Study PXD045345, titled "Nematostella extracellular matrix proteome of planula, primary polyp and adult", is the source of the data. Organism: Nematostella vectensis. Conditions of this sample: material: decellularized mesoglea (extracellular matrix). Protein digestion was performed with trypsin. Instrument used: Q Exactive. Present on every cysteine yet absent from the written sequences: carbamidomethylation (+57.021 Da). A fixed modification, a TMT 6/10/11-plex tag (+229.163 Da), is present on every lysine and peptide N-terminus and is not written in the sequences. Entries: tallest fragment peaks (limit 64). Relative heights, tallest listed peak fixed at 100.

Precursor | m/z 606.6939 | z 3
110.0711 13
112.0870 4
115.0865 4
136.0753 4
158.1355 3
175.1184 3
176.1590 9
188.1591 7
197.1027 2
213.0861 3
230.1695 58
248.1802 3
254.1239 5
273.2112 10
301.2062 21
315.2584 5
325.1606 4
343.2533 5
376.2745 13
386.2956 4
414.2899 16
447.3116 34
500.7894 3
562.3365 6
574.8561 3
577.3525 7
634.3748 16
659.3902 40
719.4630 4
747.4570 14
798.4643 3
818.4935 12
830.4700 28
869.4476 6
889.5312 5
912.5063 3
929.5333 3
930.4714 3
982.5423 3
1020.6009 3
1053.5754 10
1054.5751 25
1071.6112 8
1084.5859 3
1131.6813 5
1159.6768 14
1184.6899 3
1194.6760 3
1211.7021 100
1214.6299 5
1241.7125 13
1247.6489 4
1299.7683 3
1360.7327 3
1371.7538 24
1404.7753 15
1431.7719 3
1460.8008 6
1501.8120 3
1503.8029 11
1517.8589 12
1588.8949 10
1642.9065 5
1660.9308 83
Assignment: ALYGIAAGGRPDAK
Confidence: firm, 99%
Modifications: only the fixed ones
Monoisotopic mass: 1817.0565 Da
Mass error: +1.8 ppm
Source protein: VWFA domain-containing protein (NEMVEDRAFT_v1g207953, A7S7E3)
Position in protein: 8242-8255
Taxon: Nematostella vectensis
Peptide ends: one end was not made by the enzyme
Marked peaks: 112.0870 -> immonium R-NH3, 136.0753 -> immonium Y, 213.0861 -> internal PD, 230.1695 -> intact tag, 273.2112 -> a1, 301.2062 -> b1, 376.2745 -> y1, 386.2956 -> a2, 414.2899 -> b2, 447.3116 -> y2, 500.7894 -> y8++, 562.3365 -> y3, 577.3525 -> b3, 634.3748 -> b4, 659.3902 -> y4, 719.4630 -> a5, 747.4570 -> b5, 798.4643 -> y5-NH3, 818.4935 -> b6, 889.5312 -> b7, 912.5063 -> y7-NH3, 929.5333 -> y7, 1054.5751 -> y9-NH3, 1071.6112 -> y9, 1131.6813 -> a10, 1159.6768 -> b10, 1184.6899 -> y10, 1241.7125 -> y11, 1371.7538 -> b12, 1404.7753 -> y12, 1517.8589 -> y13